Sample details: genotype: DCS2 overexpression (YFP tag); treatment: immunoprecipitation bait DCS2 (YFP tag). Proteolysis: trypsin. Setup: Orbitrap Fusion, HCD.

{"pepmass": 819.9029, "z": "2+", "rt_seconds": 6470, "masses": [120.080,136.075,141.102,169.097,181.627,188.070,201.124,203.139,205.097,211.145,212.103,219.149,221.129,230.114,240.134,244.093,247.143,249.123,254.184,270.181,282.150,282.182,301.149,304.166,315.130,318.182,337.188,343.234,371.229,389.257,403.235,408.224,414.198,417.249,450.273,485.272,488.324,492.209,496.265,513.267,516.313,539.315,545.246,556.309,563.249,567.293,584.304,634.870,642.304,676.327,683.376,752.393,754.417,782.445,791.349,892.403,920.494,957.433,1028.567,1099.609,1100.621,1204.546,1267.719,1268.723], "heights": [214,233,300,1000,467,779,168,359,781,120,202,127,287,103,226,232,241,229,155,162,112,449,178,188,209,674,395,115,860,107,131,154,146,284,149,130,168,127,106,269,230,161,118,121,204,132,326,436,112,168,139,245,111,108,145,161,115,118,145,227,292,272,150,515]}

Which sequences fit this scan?
TFNEALDTTQTVIW 99%

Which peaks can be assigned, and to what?
- imm F, 120.080
- y1+, 205.097
- a2+, 221.129
- b2+, 249.123
- internal NEA, 315.130
- y2+, 318.182
- y3+, 417.249
- b4+, 492.209
- b5+, 563.249
- b6+, 676.327
- b7+, 791.349
- b8+, 892.403
- b11-H2O+, 1204.546

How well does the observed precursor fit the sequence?
By calculation the m/z is 819.9041, which means an error of -1.5 ppm.

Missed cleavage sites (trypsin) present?
No missed cleavages.

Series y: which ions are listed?
y1, y2 and y3.